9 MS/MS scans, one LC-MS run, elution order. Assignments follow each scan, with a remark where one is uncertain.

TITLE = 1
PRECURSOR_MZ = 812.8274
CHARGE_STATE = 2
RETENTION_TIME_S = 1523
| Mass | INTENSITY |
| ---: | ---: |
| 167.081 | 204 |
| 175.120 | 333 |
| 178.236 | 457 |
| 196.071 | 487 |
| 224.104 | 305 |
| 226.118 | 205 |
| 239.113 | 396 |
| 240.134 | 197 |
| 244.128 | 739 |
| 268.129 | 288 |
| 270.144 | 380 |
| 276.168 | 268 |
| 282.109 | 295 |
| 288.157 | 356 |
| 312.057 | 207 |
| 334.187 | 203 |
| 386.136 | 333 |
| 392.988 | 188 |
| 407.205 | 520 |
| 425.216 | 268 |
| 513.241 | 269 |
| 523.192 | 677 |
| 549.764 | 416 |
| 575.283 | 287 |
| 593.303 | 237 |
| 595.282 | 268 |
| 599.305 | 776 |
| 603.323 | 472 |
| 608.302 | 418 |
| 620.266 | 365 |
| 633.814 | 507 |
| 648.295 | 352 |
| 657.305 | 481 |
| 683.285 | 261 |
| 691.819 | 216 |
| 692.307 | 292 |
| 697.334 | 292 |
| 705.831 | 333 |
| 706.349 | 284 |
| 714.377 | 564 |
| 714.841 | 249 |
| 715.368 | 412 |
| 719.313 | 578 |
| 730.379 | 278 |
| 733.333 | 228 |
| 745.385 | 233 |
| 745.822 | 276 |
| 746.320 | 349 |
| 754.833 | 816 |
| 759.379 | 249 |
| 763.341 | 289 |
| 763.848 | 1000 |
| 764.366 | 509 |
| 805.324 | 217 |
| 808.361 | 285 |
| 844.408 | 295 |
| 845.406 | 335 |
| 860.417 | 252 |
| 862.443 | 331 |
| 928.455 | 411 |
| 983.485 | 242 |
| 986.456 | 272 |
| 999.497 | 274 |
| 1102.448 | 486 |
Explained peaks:
mz,ion
763.848,parent-H3PO4++
523.192,y4+
719.313,y6+
1102.448,b11+
270.144,internal-ATP
620.266,b12++
288.157,y3-H3PO4+
648.295,y12-H3PO4++
386.136,y3+
808.361,b9-H3PO4+
425.216,y4-H3PO4+
691.819,y13-H3PO4++
334.187,internal-PVH
Putative peptide: GSSPTHS(ph)ATPVHTS(ph)V, 20% or GSS(ph)PTHSATPVHTS(ph)V, 15% or GSSPTHSAT(ph)PVHTS(ph)V, 15% or GSSPT(ph)HSATPVHTS(ph)V, 10%

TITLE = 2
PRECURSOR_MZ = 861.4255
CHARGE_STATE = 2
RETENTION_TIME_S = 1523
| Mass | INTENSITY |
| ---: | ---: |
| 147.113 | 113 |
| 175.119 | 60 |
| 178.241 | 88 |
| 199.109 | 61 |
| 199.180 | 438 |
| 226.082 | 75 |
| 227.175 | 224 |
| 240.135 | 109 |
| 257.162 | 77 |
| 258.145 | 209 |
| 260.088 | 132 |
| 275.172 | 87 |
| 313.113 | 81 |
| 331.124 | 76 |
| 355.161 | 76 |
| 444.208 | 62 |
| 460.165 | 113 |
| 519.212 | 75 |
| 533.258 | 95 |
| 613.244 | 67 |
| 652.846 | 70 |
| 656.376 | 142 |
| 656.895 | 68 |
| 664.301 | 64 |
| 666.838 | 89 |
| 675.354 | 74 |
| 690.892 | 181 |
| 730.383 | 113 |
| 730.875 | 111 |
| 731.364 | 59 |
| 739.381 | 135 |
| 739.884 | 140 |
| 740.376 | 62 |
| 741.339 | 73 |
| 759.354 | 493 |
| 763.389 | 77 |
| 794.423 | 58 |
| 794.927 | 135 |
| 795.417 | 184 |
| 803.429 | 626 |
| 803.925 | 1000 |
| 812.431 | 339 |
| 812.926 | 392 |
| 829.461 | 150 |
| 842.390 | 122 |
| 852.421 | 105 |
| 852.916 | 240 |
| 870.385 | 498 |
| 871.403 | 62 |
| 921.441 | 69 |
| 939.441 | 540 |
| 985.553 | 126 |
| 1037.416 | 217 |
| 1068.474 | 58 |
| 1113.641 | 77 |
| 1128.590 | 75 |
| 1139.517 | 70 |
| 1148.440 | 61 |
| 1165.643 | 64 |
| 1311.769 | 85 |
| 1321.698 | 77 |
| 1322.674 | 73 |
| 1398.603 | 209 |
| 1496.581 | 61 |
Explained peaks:
mz,ion
812.926,parent-H3PO4++ isotope
812.431,parent-H3PO4++
852.916,parent-NH3++
258.145,y2-NH3+
795.417,b7-H3PO4+
690.892,y12-H3PO4++
829.461,y7+
656.376,y11++
739.884,y12++
739.381,b13-H3PO4++
985.553,y8+
147.113,y1+
730.875,y12-H2O++
852.421,parent-H2O++
275.172,y2+
1311.769,y11+
313.113,b3-H3PO4+
1113.641,y9+
257.162,y2-H2O+
226.082,b2-H2O+
675.354,b12-H3PO4++
731.364,y12-NH3++
Putative peptide: QDS(ph)PTKRPALC(cam)IQK, 98%
PTMs: phosphorylation on S3 and carbamidomethylation on C11
Intensity explained: 32%
From protein: Small G protein signaling modulator 1 (Sgsm1, Q8BPQ7)
Position in protein: 213-226
Organism: Mus musculus

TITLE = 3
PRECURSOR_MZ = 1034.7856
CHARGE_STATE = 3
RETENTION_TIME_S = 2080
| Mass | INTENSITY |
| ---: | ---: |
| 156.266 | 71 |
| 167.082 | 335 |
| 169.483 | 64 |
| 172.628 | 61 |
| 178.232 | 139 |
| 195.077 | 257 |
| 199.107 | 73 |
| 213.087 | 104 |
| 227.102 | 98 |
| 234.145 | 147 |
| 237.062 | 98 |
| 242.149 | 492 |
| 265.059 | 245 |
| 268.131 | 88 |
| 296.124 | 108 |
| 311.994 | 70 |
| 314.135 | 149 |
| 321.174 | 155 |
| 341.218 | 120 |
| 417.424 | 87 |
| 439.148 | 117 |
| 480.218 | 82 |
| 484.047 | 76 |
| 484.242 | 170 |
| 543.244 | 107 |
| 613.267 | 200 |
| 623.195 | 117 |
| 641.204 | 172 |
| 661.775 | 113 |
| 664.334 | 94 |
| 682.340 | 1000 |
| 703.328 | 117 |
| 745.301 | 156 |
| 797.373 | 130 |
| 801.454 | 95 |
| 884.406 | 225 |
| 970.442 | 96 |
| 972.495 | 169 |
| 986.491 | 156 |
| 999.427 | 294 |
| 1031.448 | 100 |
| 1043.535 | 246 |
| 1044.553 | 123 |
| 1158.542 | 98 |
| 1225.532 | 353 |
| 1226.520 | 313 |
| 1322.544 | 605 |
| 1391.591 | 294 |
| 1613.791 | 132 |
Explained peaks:
mz,ion
682.340,y6+
242.149,b2+
1225.532,y11+
999.427,y9+
1391.591,b26++
1043.535,b10+
265.059,internal-PS(ph)
884.406,y8+
613.267,y11++
484.242,y4+
972.495,b9+
745.301,y13++
321.174,y3+
314.135,internal-PDT
234.145,y2+
1613.791,b16+
797.373,y7+
341.218,b3+
296.124,internal-PDT-H2O
213.087,internal-PD
237.062,internal-PS(ph)-CO
227.102,internal-EP
664.334,y6-H2O+
199.107,internal-PT
Putative peptide: IQVSSEKEAAPDTGAEPS(ph)PEDSDPTYSSK, 90%
PTMs: phosphorylation on S18
Intensity explained: 59%
From protein: Cell cycle and apoptosis regulator protein 2 (Ccar2, Q8VDP4)
Position in protein: 281-309
Organism: Mus musculus

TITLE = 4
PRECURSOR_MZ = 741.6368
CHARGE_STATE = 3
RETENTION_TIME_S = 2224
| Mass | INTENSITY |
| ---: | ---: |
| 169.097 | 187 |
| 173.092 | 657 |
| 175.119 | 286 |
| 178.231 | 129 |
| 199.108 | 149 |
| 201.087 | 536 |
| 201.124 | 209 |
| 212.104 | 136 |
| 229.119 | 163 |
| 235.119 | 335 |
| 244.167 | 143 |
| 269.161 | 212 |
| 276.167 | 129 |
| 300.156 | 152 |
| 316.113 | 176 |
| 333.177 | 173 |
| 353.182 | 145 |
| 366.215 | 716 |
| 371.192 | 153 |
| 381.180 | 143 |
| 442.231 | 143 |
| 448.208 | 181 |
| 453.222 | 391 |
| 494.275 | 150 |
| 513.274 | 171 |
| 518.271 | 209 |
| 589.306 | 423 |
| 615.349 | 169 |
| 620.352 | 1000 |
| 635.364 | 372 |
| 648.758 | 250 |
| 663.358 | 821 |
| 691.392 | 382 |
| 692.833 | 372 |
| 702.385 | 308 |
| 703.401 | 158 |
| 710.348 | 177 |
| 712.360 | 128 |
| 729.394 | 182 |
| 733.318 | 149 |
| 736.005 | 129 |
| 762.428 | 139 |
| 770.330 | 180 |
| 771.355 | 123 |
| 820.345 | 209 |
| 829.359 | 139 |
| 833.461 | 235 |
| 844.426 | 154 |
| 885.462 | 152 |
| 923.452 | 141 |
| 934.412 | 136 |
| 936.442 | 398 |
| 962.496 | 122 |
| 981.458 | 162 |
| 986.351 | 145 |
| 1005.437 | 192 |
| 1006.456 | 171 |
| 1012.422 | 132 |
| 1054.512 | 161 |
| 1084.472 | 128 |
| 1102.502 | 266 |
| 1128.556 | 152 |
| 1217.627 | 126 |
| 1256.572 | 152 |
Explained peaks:
mz,ion
366.215,y3+
173.092,a2+
201.087,b2+
936.442,y9+
269.161,y2+
820.345,y15-H2O++
710.348,y7+
316.113,b3+
494.275,y5+
Putative peptide: AEDSYTSQHTS(ph)PESEGAPHL, 65% or AEDSY(ph)TSQHTSPESEGAPHL, 5% or AEDSYTSQHT(ph)SPESEGAPHL, 5%

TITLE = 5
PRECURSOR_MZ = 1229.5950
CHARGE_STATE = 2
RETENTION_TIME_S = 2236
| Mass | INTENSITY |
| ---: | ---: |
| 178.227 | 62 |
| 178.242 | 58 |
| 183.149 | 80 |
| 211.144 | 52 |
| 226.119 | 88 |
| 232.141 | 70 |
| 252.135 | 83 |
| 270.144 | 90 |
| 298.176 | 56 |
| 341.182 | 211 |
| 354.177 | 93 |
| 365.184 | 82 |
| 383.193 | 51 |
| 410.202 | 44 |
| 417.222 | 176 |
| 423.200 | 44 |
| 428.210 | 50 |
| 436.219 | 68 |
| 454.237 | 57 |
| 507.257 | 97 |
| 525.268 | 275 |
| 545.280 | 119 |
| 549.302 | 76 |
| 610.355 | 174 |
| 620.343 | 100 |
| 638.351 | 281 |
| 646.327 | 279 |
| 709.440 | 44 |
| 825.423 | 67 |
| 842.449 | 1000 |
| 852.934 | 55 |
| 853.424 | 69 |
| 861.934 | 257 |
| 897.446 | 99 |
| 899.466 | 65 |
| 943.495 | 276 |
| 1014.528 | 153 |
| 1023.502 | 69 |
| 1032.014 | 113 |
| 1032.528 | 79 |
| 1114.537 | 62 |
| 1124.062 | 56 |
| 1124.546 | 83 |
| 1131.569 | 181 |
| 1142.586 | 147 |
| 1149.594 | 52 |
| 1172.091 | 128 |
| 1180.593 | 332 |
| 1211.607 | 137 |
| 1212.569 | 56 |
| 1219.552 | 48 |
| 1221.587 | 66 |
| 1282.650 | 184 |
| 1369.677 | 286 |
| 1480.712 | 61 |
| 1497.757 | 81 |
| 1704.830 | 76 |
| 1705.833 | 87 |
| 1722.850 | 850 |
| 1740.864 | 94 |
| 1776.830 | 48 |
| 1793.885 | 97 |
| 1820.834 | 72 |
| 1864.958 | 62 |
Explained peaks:
mz,ion
842.449,y8+
1722.850,y17-H3PO4+
1180.593,parent-H3PO4++
1369.677,y14-H3PO4+
638.351,b7+
646.327,y6+
943.495,y9+
525.268,internal-PSPTAA
861.934,y17-H3PO4++
341.182,internal-PTAA
1282.650,y13-H3PO4+
417.222,y4+
610.355,a7+
1014.528,y10+
1142.586,y11+
1211.607,y12-H3PO4+
545.280,y5+
1032.014,y21-H3PO4++
620.343,b7-H2O+
897.446,y18-H3PO4++
1793.885,y18-H3PO4+
354.177,internal-PQQ
270.144,internal-PTA
226.119,internal-PQ
252.135,internal-PTA-H2O
183.149,a2+
549.302,b6-H2O+
1820.834,y17+
232.141,y2+
825.423,y8-NH3+
298.176,b3+
1124.062,y23-H3PO4++
211.144,b2+
1149.594,b12+
383.193,internal-PSPT
Putative peptide: LPSPTAAPQQSAS(ph)QATPVTQGQGR, 99%
PTMs: phosphorylation on S13
Intensity explained: 76%
From protein: Synapsin-1 (Syn1, O88935)
Position in protein: 508-531
Organism: Mus musculus

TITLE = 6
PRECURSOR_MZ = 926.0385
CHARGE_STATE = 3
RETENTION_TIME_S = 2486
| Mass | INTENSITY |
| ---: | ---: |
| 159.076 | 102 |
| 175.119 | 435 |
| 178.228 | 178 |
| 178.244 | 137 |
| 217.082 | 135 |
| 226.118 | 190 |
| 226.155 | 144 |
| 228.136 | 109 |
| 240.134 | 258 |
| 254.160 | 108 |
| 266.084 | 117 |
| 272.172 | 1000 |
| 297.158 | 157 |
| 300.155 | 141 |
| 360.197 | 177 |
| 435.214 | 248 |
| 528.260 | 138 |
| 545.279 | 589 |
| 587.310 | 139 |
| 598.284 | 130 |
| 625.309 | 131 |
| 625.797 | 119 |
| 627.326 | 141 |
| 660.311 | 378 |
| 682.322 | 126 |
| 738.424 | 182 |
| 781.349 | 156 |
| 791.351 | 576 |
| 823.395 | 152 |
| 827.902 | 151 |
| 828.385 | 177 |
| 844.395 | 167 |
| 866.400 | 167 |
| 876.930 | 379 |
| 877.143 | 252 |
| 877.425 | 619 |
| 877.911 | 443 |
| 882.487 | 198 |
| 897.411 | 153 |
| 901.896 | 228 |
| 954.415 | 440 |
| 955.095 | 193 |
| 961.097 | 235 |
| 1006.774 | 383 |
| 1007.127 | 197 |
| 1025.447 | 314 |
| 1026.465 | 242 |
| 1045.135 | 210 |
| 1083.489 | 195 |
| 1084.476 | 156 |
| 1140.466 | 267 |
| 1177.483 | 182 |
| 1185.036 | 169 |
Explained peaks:
mz,ion
545.279,y5+
791.351,y7+
954.415,y8+
175.119,y1+
660.311,y6+
1025.447,y9+
1140.466,y10+
360.197,y3+
300.155,internal-AVE
587.310,b6+
528.260,y5-NH3+
Putative peptide: LSSAVEAQS(ph)STES(ph)AQDAYMDGQGQR, 15% or LSSAVEAQSS(ph)TES(ph)AQDAYMDGQGQR, 10% or LSS(ph)AVEAQSSTES(ph)AQDAYMDGQGQR, 10% or LSSAVEAQSST(ph)ES(ph)AQDAYMDGQGQR, 5%

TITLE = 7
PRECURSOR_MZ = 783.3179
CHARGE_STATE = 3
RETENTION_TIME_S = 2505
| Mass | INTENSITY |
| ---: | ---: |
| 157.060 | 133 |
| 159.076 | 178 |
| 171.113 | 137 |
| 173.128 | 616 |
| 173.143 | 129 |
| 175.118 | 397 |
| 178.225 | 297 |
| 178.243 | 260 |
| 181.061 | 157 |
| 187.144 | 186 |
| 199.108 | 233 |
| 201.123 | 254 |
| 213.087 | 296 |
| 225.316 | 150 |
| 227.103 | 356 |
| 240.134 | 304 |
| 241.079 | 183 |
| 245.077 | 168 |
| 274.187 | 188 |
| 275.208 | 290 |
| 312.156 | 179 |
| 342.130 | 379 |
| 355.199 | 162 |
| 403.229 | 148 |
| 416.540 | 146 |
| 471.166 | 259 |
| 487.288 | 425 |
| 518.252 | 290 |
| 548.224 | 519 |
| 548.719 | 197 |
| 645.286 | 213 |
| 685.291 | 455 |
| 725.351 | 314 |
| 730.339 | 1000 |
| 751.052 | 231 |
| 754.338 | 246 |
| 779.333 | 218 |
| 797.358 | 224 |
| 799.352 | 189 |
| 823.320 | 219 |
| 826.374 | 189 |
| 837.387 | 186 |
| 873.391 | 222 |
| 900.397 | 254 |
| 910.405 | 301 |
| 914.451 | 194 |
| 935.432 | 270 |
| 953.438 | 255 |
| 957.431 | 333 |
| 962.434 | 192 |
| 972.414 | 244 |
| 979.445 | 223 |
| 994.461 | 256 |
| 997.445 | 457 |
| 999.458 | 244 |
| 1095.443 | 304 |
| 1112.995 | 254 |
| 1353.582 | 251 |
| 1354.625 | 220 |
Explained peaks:
mz,ion
730.339,y6+
173.128,a2+
548.224,y9++
997.445,b10-H3PO4+
175.118,y1+
1095.443,b10+
518.252,y4+
201.123,b2+
900.397,y8-H3PO4+
797.358,b8-H3PO4+
799.352,y7-H3PO4+
274.187,y2+
403.229,y3+
Putative peptide: SLSNS(ph)NPDISGTPTS(ph)PDDEVR, 35% or SLSNSNPDIS(ph)GTPTS(ph)PDDEVR, 30% or SLS(ph)NSNPDISGTPTS(ph)PDDEVR, 20% or SLSNSNPDISGT(ph)PTS(ph)PDDEVR, 10%
From protein: Dedicator of cytokinesis protein 7 (Dock7, Q8R1A4)
Position in protein: 896-916
Organism: Mus musculus

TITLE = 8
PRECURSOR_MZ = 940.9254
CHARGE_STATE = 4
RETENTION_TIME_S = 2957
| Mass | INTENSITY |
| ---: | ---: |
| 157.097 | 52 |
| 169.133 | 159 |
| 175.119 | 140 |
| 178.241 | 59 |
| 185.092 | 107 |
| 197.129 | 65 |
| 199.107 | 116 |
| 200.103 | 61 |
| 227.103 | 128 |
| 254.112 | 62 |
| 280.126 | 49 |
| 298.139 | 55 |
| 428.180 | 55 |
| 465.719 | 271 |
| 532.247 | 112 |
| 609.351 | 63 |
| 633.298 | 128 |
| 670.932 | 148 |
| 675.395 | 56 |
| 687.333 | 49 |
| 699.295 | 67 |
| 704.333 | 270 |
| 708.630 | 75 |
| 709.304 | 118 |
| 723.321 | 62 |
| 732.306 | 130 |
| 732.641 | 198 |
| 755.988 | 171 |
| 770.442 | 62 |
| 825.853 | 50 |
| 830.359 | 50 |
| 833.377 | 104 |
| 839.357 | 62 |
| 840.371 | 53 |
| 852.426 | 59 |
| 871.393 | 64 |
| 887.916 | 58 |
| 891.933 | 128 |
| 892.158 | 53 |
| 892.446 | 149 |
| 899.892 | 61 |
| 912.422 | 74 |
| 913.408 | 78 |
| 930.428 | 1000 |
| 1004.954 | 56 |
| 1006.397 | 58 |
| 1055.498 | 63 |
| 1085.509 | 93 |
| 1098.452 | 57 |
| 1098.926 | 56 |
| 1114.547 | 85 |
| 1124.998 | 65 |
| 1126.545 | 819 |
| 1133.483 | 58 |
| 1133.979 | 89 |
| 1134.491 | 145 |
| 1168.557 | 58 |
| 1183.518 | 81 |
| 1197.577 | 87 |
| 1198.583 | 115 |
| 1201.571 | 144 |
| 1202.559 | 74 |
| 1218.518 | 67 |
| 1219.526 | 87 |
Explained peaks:
mz,ion
930.428,y10+
1126.545,y12+
465.719,y10++
704.333,y8+
732.641,b21+++ isotope
755.988,b22+++
169.133,internal-PV-CO
670.932,b19+++
1134.491,b22++ 2nd isotope
175.119,y1+
732.306,b21+++
227.103,internal-PE
633.298,y7+
199.107,internal-PE-CO
1198.583,y13+ isotope
532.247,y6+
185.092,b2+
833.377,y9+
1133.979,b22++ isotope
1197.577,y13+
913.408,y10-NH3+
708.630,b20+++
912.422,y10-H2O+
699.295,b8-H3PO4+
1218.518,b24++
197.129,internal-PV
254.112,b3-H2O+
723.321,b15-H3PO4++
899.892,b18-H3PO4++
200.103,internal-AQ
1133.483,b22++
428.180,b5-H3PO4+
298.139,internal-APE
157.097,a2+
Putative peptide: SPSSS(ph)PSSSAPEPQHSEHNLAAVAQAPVPEATGGAGDR, 40% or SPS(ph)SSPSSSAPEPQHSEHNLAAVAQAPVPEATGGAGDR, 15% or SPSS(ph)SPSSSAPEPQHSEHNLAAVAQAPVPEATGGAGDR, 10% or S(ph)PSSSPSSSAPEPQHSEHNLAAVAQAPVPEATGGAGDR, 5%

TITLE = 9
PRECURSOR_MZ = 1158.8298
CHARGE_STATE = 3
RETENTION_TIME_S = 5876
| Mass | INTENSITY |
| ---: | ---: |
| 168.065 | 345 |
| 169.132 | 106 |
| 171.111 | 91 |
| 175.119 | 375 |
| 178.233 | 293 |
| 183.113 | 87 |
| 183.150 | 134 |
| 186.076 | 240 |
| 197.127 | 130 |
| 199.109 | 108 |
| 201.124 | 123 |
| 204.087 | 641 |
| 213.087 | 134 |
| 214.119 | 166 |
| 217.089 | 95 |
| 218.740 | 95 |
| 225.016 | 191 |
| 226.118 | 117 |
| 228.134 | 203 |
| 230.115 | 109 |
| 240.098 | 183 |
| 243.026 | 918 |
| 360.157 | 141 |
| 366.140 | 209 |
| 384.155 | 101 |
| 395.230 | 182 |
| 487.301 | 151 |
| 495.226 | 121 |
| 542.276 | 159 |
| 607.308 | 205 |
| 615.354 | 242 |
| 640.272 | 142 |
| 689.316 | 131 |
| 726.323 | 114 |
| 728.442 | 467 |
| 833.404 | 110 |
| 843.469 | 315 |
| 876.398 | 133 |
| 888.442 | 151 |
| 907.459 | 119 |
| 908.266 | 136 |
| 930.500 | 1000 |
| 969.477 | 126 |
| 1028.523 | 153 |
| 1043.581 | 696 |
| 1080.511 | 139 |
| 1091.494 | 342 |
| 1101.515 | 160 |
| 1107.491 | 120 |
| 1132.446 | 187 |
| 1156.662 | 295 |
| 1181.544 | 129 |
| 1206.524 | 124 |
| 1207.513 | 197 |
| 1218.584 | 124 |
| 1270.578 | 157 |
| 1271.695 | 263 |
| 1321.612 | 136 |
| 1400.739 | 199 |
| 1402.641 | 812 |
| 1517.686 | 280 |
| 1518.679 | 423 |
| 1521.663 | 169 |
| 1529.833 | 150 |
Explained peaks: no assignments
Putative peptide: none found

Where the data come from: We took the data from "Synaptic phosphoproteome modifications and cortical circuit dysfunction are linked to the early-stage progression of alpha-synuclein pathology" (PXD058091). Sampled organism(s): Mus musculus. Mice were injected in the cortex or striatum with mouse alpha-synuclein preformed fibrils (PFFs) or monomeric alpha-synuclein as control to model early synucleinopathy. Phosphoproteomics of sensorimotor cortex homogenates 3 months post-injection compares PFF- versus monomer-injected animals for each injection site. Cortex homogenized in ammonium bicarbonate with inhibitors, acetone precipitated, reduced/alkylated (iodoethanol), barocycler trypsin digestion, C18 desalting, PolyMAC phosphopeptide enrichment; nanoLC C18 160-min gradient, Orbitrap Fusion Lumos DDA HCD. Sample conditions: strain: C57; material: sensorimotor cortex homogenate; treatment: monomeric alpha-synuclein (control); time: 3 months post-injection; extract: phosphopeptide enrichment (PolyMAC). Protein digestion was performed with trypsin. Measured on Orbitrap Fusion Lumos (HCD).